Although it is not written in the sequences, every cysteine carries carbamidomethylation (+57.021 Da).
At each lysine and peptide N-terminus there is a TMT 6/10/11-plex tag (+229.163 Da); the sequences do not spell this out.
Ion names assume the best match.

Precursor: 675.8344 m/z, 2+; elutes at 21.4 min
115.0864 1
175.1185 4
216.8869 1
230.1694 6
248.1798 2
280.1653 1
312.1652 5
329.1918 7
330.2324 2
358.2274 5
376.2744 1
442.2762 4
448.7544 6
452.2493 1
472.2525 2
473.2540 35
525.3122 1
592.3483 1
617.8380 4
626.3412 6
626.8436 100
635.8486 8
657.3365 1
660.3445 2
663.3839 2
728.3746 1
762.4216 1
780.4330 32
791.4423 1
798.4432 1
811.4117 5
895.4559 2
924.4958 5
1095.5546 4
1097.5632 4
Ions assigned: 175.1185 [y1]; 230.1694 [tag ion]; 312.1652 [y3-NH3]; 329.1918 [y3]; 330.2324 [a1]; 358.2274 [b1]; 442.2762 [y4]; 473.2540 [b2]; 525.3122 [y5-H3PO4]; 626.8436 [parent-H3PO4++]; 657.3365 [b4]; 728.3746 [b5]; 780.4330 [y8-H3PO4]; 811.4117 [b6-H3PO4]; 895.4559 [y9-H3PO4]; 924.4958 [b7-H3PO4]
Match: QDPSAT[+79.9663]LPGR
Confidence in the match: secure, 99%
Not ruled out: n/a
Elemental formula: C51[13C]4H93N15[15N]O21P
Bonds covered: 7 of 9
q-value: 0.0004
Protein match: Spectrin beta chain (sptbn2, A0AB32TRJ9)
Taxon: Danio rerio
Observed mass: 1349.654 Da

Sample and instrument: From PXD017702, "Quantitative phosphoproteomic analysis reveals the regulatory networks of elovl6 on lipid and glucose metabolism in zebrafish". Material from Danio rerio was analysed. Conditions of this sample: material: liver; extract: IMAC phosphopeptide enrichment; tmt mix: wild type and elovl6 knockout livers. Digested with trypsin. Instrument and fragmentation method: Q Exactive Plus, HCD.